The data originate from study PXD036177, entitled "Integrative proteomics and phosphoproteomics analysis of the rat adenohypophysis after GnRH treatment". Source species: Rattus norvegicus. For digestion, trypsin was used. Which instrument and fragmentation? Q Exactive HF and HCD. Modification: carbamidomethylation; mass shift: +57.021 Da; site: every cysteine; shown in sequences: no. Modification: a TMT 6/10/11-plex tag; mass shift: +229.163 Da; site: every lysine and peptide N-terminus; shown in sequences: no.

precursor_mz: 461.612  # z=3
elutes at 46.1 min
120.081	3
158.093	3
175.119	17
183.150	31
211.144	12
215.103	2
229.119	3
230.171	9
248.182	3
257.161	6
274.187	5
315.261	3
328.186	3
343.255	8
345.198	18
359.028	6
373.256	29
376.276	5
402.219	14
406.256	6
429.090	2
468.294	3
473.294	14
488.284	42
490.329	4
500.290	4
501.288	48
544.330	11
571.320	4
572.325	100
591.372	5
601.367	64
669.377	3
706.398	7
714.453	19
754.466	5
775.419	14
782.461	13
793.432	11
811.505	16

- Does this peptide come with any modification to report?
  Yep: deamidation on N1.

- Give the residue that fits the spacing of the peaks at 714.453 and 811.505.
  The spacing comes out at 97.052. That corresponds to proline (P), residue mass 97.053.

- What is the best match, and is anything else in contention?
  N[Deamidated]GVAPIIDVVR [confident]

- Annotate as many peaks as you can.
  158.09 is y1-17, 175.12 is y1, 183.15 is int PI-28, 211.14 is int PI, 215.10 is int DV, 229.12 is int ID, 230.17 is whole tag, 257.16 is y2-17, 274.19 is y2, 328.19 is int IDV, 345.20 is b1, 373.26 is y3, 402.22 is b2, 406.26 is y7(2+), 473.29 is a3, 488.28 is y4, 501.29 is b3, 544.33 is a4, 572.33 is b4, 601.37 is y5, 669.38 is b5, 714.45 is y6, 754.47 is a6, 782.46 is b6, 811.51 is y7

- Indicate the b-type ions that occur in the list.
  b1, b2, b3, b4, b5 and b6.

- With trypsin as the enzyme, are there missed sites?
  No, none.

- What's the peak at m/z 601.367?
  For m/z 601.367, the assignment is y5: the last 5 residues (IDVVR), charge 1+.

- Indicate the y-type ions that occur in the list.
  y1, y2, y3, y4, y5, y6 and y7.